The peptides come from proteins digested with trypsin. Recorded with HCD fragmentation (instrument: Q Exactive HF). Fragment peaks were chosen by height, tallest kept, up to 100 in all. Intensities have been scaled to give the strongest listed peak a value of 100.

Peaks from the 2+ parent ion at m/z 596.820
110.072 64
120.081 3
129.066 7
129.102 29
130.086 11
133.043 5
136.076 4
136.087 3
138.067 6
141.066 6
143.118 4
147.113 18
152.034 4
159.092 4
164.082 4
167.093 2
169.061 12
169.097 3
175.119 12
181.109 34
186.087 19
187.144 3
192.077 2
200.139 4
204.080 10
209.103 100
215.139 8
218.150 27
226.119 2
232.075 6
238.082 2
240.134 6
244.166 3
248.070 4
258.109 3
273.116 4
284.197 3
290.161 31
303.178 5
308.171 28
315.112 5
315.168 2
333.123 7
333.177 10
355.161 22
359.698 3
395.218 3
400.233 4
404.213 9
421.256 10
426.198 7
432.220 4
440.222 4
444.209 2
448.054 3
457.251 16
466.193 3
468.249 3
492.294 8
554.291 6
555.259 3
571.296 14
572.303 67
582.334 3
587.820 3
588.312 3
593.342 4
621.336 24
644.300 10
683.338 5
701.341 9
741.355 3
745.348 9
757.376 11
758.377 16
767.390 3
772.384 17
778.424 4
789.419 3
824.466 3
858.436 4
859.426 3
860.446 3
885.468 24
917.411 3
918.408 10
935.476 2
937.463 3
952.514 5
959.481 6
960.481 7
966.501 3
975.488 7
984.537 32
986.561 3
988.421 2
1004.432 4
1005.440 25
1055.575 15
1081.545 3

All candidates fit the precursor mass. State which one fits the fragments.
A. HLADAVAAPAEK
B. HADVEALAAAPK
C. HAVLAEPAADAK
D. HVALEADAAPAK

C, peptide HAVLAEPAADAK. In terms of matched b and y ions, the counts are 2 for A, 5 for B, 19 for C and 10 for D.

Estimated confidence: 0.99
Ions assigned: 110.072 H immonium | 129.102 y(1)-H2O | 130.086 y(1)-NH3 | 147.113 y(1) | 169.097 int. PA | 181.109 a(2) | 200.139 y(2)-H2O | 209.103 b(2) | 218.150 y(2) | 240.134 int. PAA | 258.109 int. AAD | 284.197 int. AVL | 290.161 b(3)-H2O | 308.171 b(3) | 315.168 y(3)-H2O | 333.177 y(3) | 355.161 int. PAAD | 359.698 b(7) 2+ | 395.218 b(8) 2+ | 404.213 y(4) | 421.256 b(4) | 426.198 int. PAADA | 492.294 b(5) | 554.291 y(6)-H2O | 572.303 y(6) | 587.820 prec-H2O 2+ | 588.312 prec-NH3 2+ | 593.342 a(6) | 621.336 b(6) | 683.338 y(7)-H2O | 701.341 y(7) | 772.384 y(8) | 789.419 b(8) | 885.468 y(9) | 975.488 b(10) | 984.537 y(10) | 1055.575 y(11)